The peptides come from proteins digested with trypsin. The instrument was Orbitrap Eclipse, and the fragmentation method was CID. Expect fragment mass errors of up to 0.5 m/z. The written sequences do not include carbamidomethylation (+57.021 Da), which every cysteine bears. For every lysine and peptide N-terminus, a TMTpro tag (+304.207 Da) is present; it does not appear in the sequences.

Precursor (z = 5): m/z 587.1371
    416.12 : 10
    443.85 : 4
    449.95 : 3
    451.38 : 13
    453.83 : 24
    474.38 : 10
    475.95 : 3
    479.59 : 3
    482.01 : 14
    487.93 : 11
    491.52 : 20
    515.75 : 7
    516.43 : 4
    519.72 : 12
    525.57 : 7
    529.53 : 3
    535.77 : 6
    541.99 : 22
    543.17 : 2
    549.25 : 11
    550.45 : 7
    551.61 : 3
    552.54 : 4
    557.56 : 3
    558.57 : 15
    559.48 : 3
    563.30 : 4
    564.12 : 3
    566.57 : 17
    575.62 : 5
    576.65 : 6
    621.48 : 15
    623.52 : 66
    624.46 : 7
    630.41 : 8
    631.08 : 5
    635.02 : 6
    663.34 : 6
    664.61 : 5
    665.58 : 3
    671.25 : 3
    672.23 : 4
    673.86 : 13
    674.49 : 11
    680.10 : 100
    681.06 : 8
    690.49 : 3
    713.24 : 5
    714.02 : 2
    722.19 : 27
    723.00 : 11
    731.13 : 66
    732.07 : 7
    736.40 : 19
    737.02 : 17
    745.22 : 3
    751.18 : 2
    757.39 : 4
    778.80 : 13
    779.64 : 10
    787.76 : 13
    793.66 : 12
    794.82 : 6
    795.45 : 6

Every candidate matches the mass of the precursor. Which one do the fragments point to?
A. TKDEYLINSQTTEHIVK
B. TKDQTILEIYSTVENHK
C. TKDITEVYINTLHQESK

A = TKDEYLINSQTTEHIVK.

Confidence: 0.99
Peak assignments: b6^2+ = 680.10, y10^2+ = 731.13, b5^2+ = 623.52, b4^2+ = 541.99, b7^2+ = 736.40, y7^2+ = 566.57, y11^2+ = 787.76, y9^2+ = 673.86, y1 = 451.38, b8^2+ = 793.66, y8^2+ = 630.41